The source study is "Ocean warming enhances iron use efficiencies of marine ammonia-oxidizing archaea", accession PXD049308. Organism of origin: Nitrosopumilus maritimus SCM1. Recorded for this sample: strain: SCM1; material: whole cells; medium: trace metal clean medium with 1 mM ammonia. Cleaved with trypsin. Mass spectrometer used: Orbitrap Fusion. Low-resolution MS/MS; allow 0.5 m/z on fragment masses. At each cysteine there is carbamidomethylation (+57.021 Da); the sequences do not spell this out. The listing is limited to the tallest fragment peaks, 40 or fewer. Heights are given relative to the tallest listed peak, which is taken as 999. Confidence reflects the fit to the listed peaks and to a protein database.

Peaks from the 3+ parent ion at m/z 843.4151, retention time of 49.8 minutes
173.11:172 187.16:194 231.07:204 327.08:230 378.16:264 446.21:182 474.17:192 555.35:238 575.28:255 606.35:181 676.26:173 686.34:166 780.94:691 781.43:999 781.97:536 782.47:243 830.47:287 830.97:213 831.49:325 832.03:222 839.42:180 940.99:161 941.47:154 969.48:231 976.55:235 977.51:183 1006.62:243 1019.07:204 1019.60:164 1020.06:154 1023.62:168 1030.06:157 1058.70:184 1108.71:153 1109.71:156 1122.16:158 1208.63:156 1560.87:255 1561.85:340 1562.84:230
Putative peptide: ETGGFTEFVPLNFIHTEAPMYK
Certainty: 0.90
Chemical formula: C118H170N26O34S
Theoretical neutral mass: 2527.2093 Da
Precursor error: +5.6 ppm
Explained intensity: 33%
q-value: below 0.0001
From protein: 5-amino-6-(D-ribitylamino)uracil--L-tyrosine 4-hydroxyphenyl transferase (Nmar_0592, A9A359)
Taxon: Nitrosopumilus maritimus
Order not fixed by the main ion series: E1-T2, T6-F8, P10-L11, N12-I14, T16-K22
Peak labels:
m/z 839.42: y(7)
m/z 976.55: y(8) +H
m/z 676.26: y(11)++ +NFI
m/z 1560.87: y(13) +PL
m/z 780.94: y(13)++
m/z 830.47: y(14)++ +V
m/z 1019.07: y(17)++ +TEF
m/z 231.07: b(2) +ET
m/z 173.11: b(4)++ +GG
m/z 327.08: b(4)-H2O
m/z 474.17: b(5)-H2O
m/z 575.28: b(6)-H2O
m/z 977.51: y(8) 13C